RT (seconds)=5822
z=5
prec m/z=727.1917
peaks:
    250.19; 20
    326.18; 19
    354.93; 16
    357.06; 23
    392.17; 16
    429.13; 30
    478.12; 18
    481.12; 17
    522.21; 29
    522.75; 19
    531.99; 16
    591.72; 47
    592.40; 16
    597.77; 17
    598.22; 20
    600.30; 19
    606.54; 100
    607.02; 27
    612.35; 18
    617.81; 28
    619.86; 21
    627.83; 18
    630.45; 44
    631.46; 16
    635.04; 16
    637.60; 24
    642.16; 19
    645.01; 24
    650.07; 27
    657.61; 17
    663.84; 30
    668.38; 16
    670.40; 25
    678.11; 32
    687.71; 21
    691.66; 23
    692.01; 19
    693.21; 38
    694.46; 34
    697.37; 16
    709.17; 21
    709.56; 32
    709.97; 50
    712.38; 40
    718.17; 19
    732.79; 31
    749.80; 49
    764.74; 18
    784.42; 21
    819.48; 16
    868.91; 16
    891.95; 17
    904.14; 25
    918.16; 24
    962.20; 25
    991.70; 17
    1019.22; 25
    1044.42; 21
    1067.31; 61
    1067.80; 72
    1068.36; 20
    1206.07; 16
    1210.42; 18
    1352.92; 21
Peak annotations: 250.19: b4++ | 429.13: y4 or b7++ | 600.30: a5 | 670.40: y7 | 693.21: b13++ | 712.38: y21+++ or b6-NH3 | 749.80: y22+++ or b14++ | 1019.22: y20++ | 1067.80: y21++
Potential peptides: {"RLDNETKTASGIVIPDNAAEKPDQGEVLAIGPGKK": 0.90}
Mods: none
Precursor mass error: +0.1 ppm
Explained intensity: 19%
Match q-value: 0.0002
Source protein: Co-chaperonin GroES (groES, Q0KDR8)
Taxon: Cupriavidus necator
Precursor neutral mass: 3630.922 Da

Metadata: Sample: Cupriavidus necator H16. Proteins were subjected to digestion with trypsin. Instrument for these spectra: Orbitrap Fusion Lumos. Expect fragment mass errors of up to 0.5 m/z.